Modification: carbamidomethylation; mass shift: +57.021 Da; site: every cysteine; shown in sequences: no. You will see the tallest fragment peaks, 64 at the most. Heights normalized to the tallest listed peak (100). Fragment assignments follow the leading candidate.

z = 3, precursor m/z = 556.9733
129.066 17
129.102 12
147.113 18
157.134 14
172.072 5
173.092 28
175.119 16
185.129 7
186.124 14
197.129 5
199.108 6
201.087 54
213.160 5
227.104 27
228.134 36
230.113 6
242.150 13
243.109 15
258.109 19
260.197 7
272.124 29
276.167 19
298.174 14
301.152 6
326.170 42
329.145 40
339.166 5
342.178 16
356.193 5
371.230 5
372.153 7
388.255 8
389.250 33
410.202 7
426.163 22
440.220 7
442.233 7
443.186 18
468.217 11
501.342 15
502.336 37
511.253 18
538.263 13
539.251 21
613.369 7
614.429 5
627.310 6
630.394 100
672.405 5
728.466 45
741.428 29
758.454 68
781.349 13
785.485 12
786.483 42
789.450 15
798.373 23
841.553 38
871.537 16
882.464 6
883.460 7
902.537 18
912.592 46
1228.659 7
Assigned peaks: 175.119 -> y1 | 186.124 -> y3-H2O^2 | 228.134 -> b2 | 243.109 -> int(AGN) | 276.167 -> y2 | 329.145 -> int(NVD) | 342.178 -> b3 | 356.193 -> int(NLQ) | 389.250 -> y3 | 502.336 -> y4 | 538.263 -> b5-H2O | 539.251 -> b5-NH3 | 613.369 -> y5-NH3 | 627.310 -> b6 | 630.394 -> y5 | 741.428 -> y6-NH3 | 758.454 -> y6 | 781.349 -> b8-NH3 | 798.373 -> b8 | 871.537 -> y7 | 1228.659 -> y11
Assignment: VQNVDAGNLQQLLTR, very strong, 99%
Precursor error: +1.5 ppm; Backbone bonds with an ion: 11 of 14; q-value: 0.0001; Precursor neutral mass: 1667.898 Da

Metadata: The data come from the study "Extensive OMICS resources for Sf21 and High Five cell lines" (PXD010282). The study covers Spodoptera frugiperda and Trichoplusia ni. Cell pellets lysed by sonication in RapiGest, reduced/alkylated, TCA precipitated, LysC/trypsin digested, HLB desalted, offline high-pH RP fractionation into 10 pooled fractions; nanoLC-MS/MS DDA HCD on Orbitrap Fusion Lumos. Experimental condition: strain: High Five; material: cells; extract: tryptic peptides, high pH reversed-phase prefractionated; method: MaxQuant Andromeda peak list, HCD FTMS. Peptides were produced with trypsin as the protease. Where isotope peaks gave a fragment's charge, it was converted to its singly charged m/z.